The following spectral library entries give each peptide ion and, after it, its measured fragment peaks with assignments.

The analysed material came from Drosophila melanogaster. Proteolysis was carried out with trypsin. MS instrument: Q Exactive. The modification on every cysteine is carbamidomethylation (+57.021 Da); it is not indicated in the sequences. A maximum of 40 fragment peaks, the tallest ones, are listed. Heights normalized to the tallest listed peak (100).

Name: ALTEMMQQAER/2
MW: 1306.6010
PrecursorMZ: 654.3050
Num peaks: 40
101.0691 17 immonium Q
110.0715 19
129.1021 8
131.1174 23
136.0755 12
157.1336 73 a2
175.1186 21 y1
185.1283 40 b2
197.1276 8 int(LT-H2O)
203.1022 17 int(TE-CO)
213.0860 8 int(TE-H2O)
215.1384 8 int(LT)
230.0790 6
231.0969 29 int(TE)
246.1256 8
251.1487 8
257.0949 5
268.1643 13 b3-H2O
274.1213 14
286.1755 13 b3
304.1601 10 y2
311.1366 13
313.1866 9
362.1384 11 int(TEM)
375.1974 16 y3
397.2072 17 b4-H2O
415.2208 4 b4
503.2582 21 y4
528.2461 4 b5-H2O
614.2902 5 y5-NH3
631.3138 44 y5
751.3077 6
762.3540 77 y6
834.4447 14
863.3420 5
893.3939 100 y7
935.4956 9
1022.4394 36 y8
1032.5551 77
1123.4796 50 y9
Chance of being right: 99%